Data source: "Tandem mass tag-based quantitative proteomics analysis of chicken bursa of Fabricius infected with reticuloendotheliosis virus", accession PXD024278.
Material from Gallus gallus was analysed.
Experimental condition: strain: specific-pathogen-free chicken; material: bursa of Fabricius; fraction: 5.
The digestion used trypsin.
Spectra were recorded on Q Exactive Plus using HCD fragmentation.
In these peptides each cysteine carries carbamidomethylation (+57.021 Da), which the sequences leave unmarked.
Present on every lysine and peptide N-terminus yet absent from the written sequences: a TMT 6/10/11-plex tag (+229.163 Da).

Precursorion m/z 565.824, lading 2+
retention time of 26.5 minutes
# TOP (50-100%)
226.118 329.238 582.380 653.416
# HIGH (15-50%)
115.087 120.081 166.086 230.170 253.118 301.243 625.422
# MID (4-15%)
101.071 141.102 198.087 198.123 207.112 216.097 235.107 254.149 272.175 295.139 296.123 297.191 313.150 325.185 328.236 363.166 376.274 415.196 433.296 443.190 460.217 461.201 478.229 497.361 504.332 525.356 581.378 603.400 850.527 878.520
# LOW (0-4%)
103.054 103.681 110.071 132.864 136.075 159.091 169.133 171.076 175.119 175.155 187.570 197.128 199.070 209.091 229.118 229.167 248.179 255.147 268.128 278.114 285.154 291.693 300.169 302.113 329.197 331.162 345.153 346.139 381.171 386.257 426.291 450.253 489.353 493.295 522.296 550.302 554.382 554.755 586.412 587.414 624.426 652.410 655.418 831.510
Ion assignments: 166.086 is y1, 253.118 is y2, 381.171 is y3, 478.229 is y4, 329.238 is b1, 426.291 is b2, 525.356 is b3, 582.380 is b4, 653.416 is b5, 878.520 is b7, 235.107 is y2-H2O, 363.166 is y3-H2O, 460.217 is y4-H2O, 461.201 is y4-NH3, 301.243 is a1, 497.361 is a3, 554.382 is a4, 625.422 is a5, 850.527 is a7, 169.133 is int(PV-CO), 197.128 is int(PV), 198.087 is int(QS-H2O), 198.123 is int(PQ-CO), 216.097 is int(QS), 226.118 is int(PQ), 254.149 is int(PVG), 295.139 is int(PQS-H2O), 313.150 is int(PQS), 325.185 is int(PVGA), 101.071 is immonium Q, 120.081 is immonium F, 230.170 is whole tag
Call: VPVGAPQSF - 0.99
PTMs: only the fixed ones
Elemental formula: C50[13C]4H84N11[15N]O14
Calculated monoisotopic mass: 1129.6334 Da
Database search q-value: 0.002
Source protein: CgABP260 (Q90WF0)
Location: 968-976
Neutral mass: 1129.633 Da
Termini: one end was not made by the enzyme